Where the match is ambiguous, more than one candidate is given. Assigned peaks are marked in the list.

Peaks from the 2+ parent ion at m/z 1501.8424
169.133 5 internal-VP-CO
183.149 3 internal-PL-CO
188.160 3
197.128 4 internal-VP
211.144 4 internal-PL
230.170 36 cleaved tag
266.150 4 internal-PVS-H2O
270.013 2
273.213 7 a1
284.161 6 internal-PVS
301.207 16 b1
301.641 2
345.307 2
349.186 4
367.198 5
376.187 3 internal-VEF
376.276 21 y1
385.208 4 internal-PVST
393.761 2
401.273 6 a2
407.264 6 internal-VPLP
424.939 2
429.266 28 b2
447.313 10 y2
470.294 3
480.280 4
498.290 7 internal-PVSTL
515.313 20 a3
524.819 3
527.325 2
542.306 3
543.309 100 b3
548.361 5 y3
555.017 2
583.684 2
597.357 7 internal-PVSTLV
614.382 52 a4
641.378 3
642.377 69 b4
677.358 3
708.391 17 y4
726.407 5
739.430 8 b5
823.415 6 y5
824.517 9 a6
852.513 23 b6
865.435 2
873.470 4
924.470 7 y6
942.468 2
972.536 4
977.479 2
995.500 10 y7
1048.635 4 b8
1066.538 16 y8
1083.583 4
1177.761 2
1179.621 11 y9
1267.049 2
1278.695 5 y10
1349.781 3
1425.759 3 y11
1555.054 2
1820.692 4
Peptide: [+229.1629]-AQNVPLPVSTLVEFVIAATDC[+57.0215]TAK[+229.1629]
Probability correct: 0.99
Modified residues: a TMT 6/10/11-plex tag on the N-terminus, carbamidomethylation on C21 and a TMT 6/10/11-plex tag on K24
Chemical formula: C129[13C]8H226N30[15N]2O40S
Share of listed intensity explained: 87%
Bonds covered: 18 of 23
Taxon: Mus musculus

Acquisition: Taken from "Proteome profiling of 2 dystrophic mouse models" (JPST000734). The sample was obtained from Mus musculus. Sample conditions: strain: C57BL/6 background; material: tibialis anterior muscle; health: mixed: healthy and Duchenne muscular dystrophy models; time: 16 weeks of age; multiplexed genotypes: wild type, mdx, mdx52 (3 mice each). Protease used: trypsin. Spectra were recorded on Q Exactive using HCD fragmentation.